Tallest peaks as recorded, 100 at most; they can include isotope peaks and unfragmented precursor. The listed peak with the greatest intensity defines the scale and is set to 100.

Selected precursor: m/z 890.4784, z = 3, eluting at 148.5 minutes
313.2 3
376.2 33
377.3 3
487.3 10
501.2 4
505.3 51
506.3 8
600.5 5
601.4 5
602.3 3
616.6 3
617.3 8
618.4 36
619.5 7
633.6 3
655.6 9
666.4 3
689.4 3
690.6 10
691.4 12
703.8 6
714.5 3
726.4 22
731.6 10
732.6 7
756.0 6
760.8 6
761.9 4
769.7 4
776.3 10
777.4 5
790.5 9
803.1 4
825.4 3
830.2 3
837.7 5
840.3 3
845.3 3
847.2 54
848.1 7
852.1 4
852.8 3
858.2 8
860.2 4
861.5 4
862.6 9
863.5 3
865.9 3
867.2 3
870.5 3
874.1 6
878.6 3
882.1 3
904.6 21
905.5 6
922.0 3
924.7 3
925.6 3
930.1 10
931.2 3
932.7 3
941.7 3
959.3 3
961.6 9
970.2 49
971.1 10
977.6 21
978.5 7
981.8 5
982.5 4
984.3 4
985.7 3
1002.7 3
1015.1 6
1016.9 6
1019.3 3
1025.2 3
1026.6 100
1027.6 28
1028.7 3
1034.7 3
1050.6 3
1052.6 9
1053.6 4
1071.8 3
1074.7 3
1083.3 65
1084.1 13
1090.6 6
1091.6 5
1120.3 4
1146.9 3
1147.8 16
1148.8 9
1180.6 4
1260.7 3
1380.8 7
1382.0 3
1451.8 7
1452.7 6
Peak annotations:
y(1)	376.2
y(2)	505.3
y(3)	618.4
y(4)	731.6
y(5)	862.6
y(6)	977.6
y(7)	1090.6
b(3)	501.2
b(5)	776.3
b(7)	1052.6
b(8)	1180.6
b(9) 2+	655.6
b(10)	1380.8
b(10) 2+	690.6
b(11)	1451.8
b(11) 2+	726.4
b(12) 2+	790.5
b(13) 2+	847.2
b(14) 2+	904.6
b(15) 2+	970.2
b(16) 2+	1026.6
b(17) 2+	1083.3
b(18) 2+	1147.8
y(2)-H2O	487.3
y(4)-NH3	714.5
y(1) isotope	377.3
y(2) isotope	506.3
y(3) isotope	619.5
b(5) isotope	777.4
y(5) isotope	863.5
y(6) isotope	978.5
b(7) isotope	1053.6
y(7) isotope	1091.6
b(11) isotope	1452.7
Possible peptides: {"[TMT6plex]-AEAFQLYQEAAQLDMLLEK[TMT6plex]": "99%"}
Modifications: a TMT 6/10/11-plex tag on the N-terminus and a TMT 6/10/11-plex tag on K19; Formula: C115[13C]8H195N25[15N]2O36S; Mass error: -2.0 ppm; Matched intensity: 66%; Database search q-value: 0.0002; Observed mass: 2668.413 Da; Order not shown by the fragments: A1-A3, F4-Q5, L6-Y7

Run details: The sample comes from Homo sapiens. The study used BioID2 proximity labeling in intact cells to find proteins that selectively interact with the GTP-bound (active) form of Gαi1. Biotinylated proteins from cells expressing BioID2-tagged Gαi1 constructs, including a constitutively active mutant, were compared by TMT 10-plex quantitative proteomics. All conditions are multiplexed in one pooled, fractionated sample. Proteins were subjected to digestion with trypsin. MS instrument: Orbitrap Fusion | fragmentation: CID. Fragment tolerance: 0.5 m/z.